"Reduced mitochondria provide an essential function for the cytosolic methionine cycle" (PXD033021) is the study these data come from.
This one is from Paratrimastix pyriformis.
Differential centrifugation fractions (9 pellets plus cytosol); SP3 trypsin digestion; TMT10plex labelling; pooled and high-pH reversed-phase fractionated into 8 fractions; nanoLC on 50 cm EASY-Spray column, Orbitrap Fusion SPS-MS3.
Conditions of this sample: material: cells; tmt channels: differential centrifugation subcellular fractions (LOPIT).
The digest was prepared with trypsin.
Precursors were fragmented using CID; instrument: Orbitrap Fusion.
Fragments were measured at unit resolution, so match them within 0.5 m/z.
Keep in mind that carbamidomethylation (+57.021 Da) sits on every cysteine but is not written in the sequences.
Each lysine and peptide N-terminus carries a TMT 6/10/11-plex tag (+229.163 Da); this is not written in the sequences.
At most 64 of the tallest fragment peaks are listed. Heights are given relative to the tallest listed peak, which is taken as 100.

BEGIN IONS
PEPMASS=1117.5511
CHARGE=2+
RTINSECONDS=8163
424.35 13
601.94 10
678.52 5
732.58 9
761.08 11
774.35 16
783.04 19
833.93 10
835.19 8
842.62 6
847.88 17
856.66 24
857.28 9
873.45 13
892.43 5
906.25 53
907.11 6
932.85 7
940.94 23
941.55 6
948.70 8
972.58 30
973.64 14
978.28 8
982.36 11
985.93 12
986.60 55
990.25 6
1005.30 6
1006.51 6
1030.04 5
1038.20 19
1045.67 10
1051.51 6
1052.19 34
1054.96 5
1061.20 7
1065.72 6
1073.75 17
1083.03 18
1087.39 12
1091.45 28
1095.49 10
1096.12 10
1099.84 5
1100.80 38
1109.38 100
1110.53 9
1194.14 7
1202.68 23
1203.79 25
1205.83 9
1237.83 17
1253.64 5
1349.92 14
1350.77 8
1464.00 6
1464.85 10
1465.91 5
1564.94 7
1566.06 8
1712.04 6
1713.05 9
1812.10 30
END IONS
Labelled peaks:
424.35,y3 +CMN
873.45,b5
972.58,b6 +V
1073.75,b7 +T
1202.68,b8 +E
601.94,b8++
1349.92,b9 +F
1464.00,b10 +N
1564.94,b11 +T
783.04,b11++
1712.04,b12 +F
906.25,b13++ +V
1051.51,b15++ +CM
1045.67,a7
732.58,a4 or b10++
856.66,b5-NH3 or b12++
973.64,b6 isotope
1350.77,b9 isotope
Proposed peptide: RPNYIVTEFNTFVCMN [99%]
Modified residues: only the fixed ones
Elemental formula: C97[13C]4H153N24[15N]O28S2
Error: +0.6 ppm
Cleavages seen: 10 of 15
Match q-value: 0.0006
Neutral mass: 2233.088 Da